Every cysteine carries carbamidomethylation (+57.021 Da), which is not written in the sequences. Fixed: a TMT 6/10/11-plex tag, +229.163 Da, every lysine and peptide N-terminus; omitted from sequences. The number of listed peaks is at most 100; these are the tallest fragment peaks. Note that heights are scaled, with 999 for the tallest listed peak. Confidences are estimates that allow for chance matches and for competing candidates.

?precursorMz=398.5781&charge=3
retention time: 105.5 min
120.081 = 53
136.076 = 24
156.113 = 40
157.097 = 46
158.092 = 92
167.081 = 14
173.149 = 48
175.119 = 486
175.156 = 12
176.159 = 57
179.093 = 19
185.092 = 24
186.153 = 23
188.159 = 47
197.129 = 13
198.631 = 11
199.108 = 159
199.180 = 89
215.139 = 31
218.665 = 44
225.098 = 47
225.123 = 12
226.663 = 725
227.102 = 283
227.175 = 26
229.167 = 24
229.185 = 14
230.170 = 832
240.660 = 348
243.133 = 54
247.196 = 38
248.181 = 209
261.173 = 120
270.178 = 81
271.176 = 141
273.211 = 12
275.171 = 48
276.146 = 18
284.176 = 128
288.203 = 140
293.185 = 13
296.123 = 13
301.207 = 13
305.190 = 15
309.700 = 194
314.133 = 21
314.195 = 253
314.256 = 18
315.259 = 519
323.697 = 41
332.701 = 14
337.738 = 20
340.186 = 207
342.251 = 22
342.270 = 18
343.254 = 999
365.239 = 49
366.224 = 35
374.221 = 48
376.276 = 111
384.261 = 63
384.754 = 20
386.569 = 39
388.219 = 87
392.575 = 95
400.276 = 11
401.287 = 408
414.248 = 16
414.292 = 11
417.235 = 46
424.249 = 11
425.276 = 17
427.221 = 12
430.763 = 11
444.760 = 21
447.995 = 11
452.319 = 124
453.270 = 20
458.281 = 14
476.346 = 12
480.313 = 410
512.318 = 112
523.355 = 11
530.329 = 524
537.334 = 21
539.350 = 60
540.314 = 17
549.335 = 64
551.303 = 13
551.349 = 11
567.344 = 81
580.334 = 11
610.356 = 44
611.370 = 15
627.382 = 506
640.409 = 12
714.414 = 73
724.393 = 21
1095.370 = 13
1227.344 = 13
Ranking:
1) IHSPELIR: 99%
Modified residues: only the fixed ones; Monoisotopic mass: 1192.7131 Da; Precursor mass error: -0.5 ppm; Intensity explained: 76%; Backbone bonds with an ion: 7 of 7; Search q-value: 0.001; Protein match: Importin-7 (IPO7, O95373); Cleavage: one end was not made by the enzyme; Order taken from the database: none
Labelled peaks: 157.10 [internal SP-CO], 158.09 [y1-NH3], 167.08 [internal SP-H2O], 175.12 [y1], 185.09 [internal SP], 199.11 [internal PE-CO], 199.18 [internal LI-CO], 215.14 [internal EL-CO], 225.10 [internal HS], 225.12 [internal EL-H2O], 227.10 [internal PE], 227.18 [internal LI], 230.17 [whole tag], 240.66 [b2²⁺], 243.13 [internal EL], 271.18 [y2-NH3], 275.17 [b3-H2O²⁺], 284.18 [b3²⁺], 288.20 [y2], 296.12 [internal SPE-H2O], 305.19 [y5-H2O²⁺], 314.13 [internal SPE], 314.20 [y5²⁺], 315.26 [a1], 323.70 [b4-H2O²⁺], 332.70 [b4²⁺], 340.19 [internal PEL], 343.25 [b1], 384.26 [y3-NH3], 388.22 [b5-H2O²⁺], 392.58 [p-H2O³⁺], 401.29 [y3], 417.24 [y7-H2O²⁺], 427.22 [internal SPEL], 444.76 [b6-H2O²⁺], 452.32 [a2], 453.27 [internal PELI], 480.31 [b2], 512.32 [y4-H2O], 530.33 [y4], 539.35 [a3], 549.34 [b3-H2O], 567.34 [b3], 610.36 [y5-NH3], 627.38 [y5], 714.41 [y6]

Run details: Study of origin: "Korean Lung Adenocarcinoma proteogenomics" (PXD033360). Species sampled: Homo sapiens. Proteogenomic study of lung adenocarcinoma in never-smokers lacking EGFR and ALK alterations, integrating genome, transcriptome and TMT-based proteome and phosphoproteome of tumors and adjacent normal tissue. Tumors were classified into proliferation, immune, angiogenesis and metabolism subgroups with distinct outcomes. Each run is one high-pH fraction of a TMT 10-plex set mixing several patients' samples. The sample: material: lung tissue; clinical group: never-smoker lung adenocarcinoma without EGFR or ALK alteration; extract: tryptic peptides, high-pH reversed-phase fraction, global proteome; fraction: 20. Protease used: trypsin. The instrument was Q Exactive, and the fragmentation method was HCD.